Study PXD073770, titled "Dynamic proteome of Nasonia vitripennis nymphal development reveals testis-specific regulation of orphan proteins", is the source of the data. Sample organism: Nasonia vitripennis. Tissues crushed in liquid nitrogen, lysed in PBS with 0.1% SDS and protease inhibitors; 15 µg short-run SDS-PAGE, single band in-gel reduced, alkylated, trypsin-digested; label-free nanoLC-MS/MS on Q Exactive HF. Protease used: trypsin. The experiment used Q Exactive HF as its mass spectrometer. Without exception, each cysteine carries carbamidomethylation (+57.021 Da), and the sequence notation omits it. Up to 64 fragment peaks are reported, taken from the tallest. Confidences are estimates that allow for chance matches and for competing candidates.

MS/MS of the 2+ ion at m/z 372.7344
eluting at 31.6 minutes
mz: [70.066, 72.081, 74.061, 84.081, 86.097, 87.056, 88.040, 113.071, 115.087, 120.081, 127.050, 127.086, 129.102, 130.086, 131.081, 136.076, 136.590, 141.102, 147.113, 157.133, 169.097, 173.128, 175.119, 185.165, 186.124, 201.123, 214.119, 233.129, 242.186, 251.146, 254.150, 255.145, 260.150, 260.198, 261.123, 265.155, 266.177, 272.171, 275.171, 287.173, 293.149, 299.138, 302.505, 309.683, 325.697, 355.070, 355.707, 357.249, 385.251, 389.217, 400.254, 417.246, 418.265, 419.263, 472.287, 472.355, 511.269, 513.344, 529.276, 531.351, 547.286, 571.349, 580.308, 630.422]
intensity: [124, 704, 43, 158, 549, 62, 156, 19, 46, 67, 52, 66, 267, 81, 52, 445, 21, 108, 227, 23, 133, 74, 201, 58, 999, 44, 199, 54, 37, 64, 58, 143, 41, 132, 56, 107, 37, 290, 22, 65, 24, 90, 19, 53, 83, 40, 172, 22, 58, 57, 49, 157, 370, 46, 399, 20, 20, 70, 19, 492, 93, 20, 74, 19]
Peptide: NVIGTLK
Reliability: fairly confident
Modified residues: none
Calculated monoisotopic mass: 743.4541 Da
Mass error: +0.1 ppm
Matched intensity: 53%
Cleavages seen: 5 of 6
Observed mass: 743.454 Da
Order not fixed by the main ion series: G4-T5
Fragment annotation: 147.113 [y_1], 260.198 [y_2], 418.265 [y_4], 531.351 [y_5], 266.177 [y_5 2+], 630.422 [y_6], 214.119 [b_2], 129.102 [y_1-H2O], 130.086 [y_1-NH3], 242.186 [y_2-H2O], 400.254 [y_4-H2O], 201.123 [y_4-NH3 2+], 513.344 [y_5-H2O], 87.056 [a_1], 186.124 [a_2], 72.081 [V immonium], 74.061 [T immonium], 84.081 [K-NH3 immonium], 86.097 [L/I immonium]